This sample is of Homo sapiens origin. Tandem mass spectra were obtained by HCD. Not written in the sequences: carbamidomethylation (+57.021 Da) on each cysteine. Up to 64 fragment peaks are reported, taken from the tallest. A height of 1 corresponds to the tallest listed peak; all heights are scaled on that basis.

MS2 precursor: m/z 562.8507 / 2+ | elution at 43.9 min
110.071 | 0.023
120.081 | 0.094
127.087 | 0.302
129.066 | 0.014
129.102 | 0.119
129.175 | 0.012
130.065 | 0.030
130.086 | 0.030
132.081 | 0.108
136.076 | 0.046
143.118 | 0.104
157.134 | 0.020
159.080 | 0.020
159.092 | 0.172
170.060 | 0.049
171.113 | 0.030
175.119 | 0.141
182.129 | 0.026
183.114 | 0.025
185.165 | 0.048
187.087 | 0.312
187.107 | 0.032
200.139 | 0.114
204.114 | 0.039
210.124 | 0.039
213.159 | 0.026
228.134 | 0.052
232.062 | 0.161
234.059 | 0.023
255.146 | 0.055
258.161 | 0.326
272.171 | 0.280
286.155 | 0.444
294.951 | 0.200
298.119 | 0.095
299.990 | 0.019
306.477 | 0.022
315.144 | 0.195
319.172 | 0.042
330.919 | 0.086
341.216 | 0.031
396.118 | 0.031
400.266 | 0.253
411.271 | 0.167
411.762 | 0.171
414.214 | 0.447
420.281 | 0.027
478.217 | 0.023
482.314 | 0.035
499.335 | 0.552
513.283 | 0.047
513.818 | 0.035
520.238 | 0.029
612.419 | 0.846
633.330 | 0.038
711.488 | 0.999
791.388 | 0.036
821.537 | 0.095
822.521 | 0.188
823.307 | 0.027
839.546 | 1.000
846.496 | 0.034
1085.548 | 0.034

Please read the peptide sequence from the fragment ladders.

Given a precursor m/z of 562.8507 and a charge of 2+, the neutral mass equals 1123.687 Da.

y ladder, starting at 19.018 for water plus a proton, read from the C-terminus:
y1 175.119: +156.101 = R
y2 272.171: +97.052 = P
y3 400.266: +128.095 = K
y4 499.335: +99.069 = V
y5 612.419: +113.084 = L/I
y6 711.488: +99.069 = V
y7 839.546: +128.058 = Q
The gap from the last y ion to the whole peptide (MH+) is 285.15, which corresponds to perhaps E + R, or V + W (order unknown)

For the b series, read from the N-terminus and start from a proton (1.007):
b2 286.155: +285.148 = perhaps E + R, or V + W (order unknown)
b3 414.214: +128.059 = Q
b4 513.283: +99.069 = V

Together the steps give (285.148 Da)QVLVKPR, with each open stretch written as its mass. L = Leu or Ile.

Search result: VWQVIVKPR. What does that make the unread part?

VW accounts for the 285.148 gap (calc. 285.148).
The whole peptide comes to 1123.687 Da, against 1123.687 measured.

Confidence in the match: 99%
Peak labels: 159.092 immonium W, 175.119 y1, 185.165 int. VI-CO, 200.139 int. QV-CO, 213.159 int. VI, 228.134 int. QV, 255.146 y2-NH3, 258.161 a2, 272.171 y2, 286.155 b2, 315.144 int. WQ, 341.216 int. QVI, 400.266 y3, 411.762 y7-NH3²⁺, 414.214 b3, 420.281 y7²⁺, 482.314 y4-NH3, 499.335 y4, 513.283 b4, 612.419 y5, 711.488 y6, 822.521 y7-NH3, 839.546 y7